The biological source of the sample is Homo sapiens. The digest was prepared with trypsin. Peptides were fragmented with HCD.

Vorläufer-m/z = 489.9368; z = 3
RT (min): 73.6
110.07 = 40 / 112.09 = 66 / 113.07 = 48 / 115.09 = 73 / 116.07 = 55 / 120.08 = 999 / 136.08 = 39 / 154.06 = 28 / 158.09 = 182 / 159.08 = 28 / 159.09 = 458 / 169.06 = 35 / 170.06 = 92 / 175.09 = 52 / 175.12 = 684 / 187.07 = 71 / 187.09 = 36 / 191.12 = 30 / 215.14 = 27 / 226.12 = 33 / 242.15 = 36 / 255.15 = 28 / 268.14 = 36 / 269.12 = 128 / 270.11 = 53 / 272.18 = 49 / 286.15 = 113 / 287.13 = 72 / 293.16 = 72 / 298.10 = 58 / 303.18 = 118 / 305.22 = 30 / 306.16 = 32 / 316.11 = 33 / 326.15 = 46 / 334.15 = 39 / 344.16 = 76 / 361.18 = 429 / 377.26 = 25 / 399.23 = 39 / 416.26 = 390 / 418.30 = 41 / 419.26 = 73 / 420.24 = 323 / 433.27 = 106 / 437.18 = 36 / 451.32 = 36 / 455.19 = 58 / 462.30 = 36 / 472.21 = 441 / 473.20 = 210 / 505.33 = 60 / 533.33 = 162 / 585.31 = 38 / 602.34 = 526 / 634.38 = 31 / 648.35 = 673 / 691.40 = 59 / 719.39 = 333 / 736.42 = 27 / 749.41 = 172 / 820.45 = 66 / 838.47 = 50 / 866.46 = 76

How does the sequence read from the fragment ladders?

With m/z 489.9368 and charge 3+, the precursor has a neutral mass of 1466.789 Da.

The y ladder begins at 19.018 (water plus a proton) and is read from the C-terminus:
y1 175.12: +156.10 = R
y2 303.18: +128.06 = Q
y3 416.26: +113.08 = L/I
y4 602.34: +186.08 = W
y5 749.41: +147.07 = F
y6 820.45: +71.04 = A
Spacing between the final y ion and MH+: 647.35 = a gap (residues unknown)

b series, N-terminal residue first, counted from a proton (1.007):
b1 420.24: +419.23 = D with the terminal +304.21
b2 533.33: +113.09 = L/I
b3 648.35: +115.02 = D
b4 719.39: +71.04 = A
b5 866.46: +147.07 = F

Result: (+304.21)-DIDAFWLQR, 1466.784 Da (calculated). The masses do not tell L from I, so that choice is not read from the ladders.

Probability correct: 99%
Fragment matches: 120.08: Imm-F, 175.12: y1, 648.35: b3, 602.34: y4, 159.09: Imm-W, 416.26: y3, 719.39: b4, 420.24: b1, 158.09: y1-NH3, 749.41: y5, 533.33: b2, 303.18: y2, 286.15: y2-NH3, 866.46: b5, 293.16: y4-NH3²⁺, 187.07: DA internal, 112.09: Imm-R-NH3, 820.45: y6, 505.33: a2, 691.40: a4, 838.47: a5, 334.15: FW internal, 399.23: y3-NH3, 585.31: y4-NH3, 242.15: LQ internal, 306.16: FW-CO internal, 305.22: cleaved tag, 159.08: DA-CO internal